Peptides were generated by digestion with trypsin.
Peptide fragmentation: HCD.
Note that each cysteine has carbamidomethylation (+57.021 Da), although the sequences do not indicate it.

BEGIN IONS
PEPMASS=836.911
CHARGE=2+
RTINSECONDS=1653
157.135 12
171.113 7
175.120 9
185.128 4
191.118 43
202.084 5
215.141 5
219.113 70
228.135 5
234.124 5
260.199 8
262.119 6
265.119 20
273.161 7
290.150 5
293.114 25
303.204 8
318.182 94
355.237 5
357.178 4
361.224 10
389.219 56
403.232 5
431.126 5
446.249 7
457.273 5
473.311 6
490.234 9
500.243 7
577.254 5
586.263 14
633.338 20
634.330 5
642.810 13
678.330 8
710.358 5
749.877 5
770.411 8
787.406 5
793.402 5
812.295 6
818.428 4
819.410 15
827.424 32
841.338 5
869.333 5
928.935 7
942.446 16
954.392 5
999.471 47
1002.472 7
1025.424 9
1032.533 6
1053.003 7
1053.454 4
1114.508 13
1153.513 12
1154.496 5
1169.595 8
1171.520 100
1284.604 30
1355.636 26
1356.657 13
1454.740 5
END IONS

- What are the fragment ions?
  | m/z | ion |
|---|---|
| 1171.520 | y(12) |
| 318.182 | b(3) |
| 219.113 | b(2) |
| 389.219 | b(4) |
| 999.471 | y(10) |
| 191.118 | a(2) |
| 827.424 | y(8) |
| 1284.604 | y(13) |
| 1355.636 | y(14) |
| 633.338 | y(6) |
| 942.446 | y(9) |
| 586.263 | y(12) 2+ |
| 1114.508 | y(11) |
| 642.810 | y(13) 2+ |
| 157.135 | int AI-CO |
| 1153.513 | y(12)-H2O |
| 361.224 | a(4) |
| 770.411 | y(7) |
| 303.204 | y(3) |
| 678.330 | y(14) 2+ |
| 500.243 | y(10) 2+ |
| 171.113 | int VA |
| 473.311 | y(5) |
| 228.135 | int GLG |
| 1154.496 | y(12)-NH3 |
| 577.254 | y(12)-H2O 2+ |
| 357.178 | int AIGD |
| 185.128 | int AI |

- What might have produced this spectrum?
  - AFVAIGDGN[+0.9840]GHCGLGVK - 99%

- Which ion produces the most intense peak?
  The ion y(12) accounts for m/z 1171.520: the last 12 residues (GDGNGHCGLGVK), charge 1+.